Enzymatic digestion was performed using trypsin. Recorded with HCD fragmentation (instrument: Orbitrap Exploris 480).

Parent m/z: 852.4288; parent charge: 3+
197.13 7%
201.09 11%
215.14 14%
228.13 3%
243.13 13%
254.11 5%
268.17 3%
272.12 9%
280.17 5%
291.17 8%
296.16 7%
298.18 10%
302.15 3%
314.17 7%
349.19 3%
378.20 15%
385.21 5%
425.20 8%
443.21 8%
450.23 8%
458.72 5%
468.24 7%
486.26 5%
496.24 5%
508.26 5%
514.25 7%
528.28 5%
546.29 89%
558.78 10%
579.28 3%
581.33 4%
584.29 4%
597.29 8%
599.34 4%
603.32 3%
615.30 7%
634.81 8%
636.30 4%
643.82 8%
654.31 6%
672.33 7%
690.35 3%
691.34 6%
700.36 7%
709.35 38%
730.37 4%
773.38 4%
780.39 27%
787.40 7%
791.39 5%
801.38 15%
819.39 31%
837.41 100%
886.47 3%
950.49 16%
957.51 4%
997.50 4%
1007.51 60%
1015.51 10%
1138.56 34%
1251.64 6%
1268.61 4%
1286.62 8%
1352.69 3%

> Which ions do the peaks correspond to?
291.17 [y3]; 378.20 [y4]; 546.29 [y6]; 709.35 [y7]; 780.39 [y8]; 837.41 [y9]; 950.49 [y10]; 1007.51 [y11]; 1138.56 [y12]; 1251.64 [y13]; 1352.69 [y14]; 243.13 [b2]; 314.17 [b3]; 443.21 [b4]; 514.25 [b5]; 615.30 [b6]; 672.33 [b7]; 819.39 [b8]; 1015.51 [b10]; 528.28 [y6-H2O]; 691.34 [y7-H2O]; 296.16 [b3-H2O]; 425.20 [b4-H2O]; 496.24 [b5-H2O]; 597.29 [b6-H2O]; 654.31 [b7-H2O]; 801.38 [b8-H2O]; 997.50 [b10-H2O]; 1286.62 [b13-H2O]; 215.14 [a2]; 486.26 [a5]; 791.39 [a8]; 197.13 [int. PV]; 201.09 [int. AE]; 228.13 [int. GLG]; 254.11 [int. AEA-H2O]; 272.12 [int. AEA]; 280.17 [int. PVT-H2O]; 298.18 [int. PVT]; 302.15 [int. LMG]; 385.21 [int. LAEA]; 599.34 [int. PVTSTL]

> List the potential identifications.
{"ELAEATGFPVTSTLMGLGAYPASGSK": 0.99}

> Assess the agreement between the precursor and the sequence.
Calc. m/z 852.4281, error +0.8 ppm.

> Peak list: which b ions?
b2, b3, b4, b5, b6, b7, b8 and b10.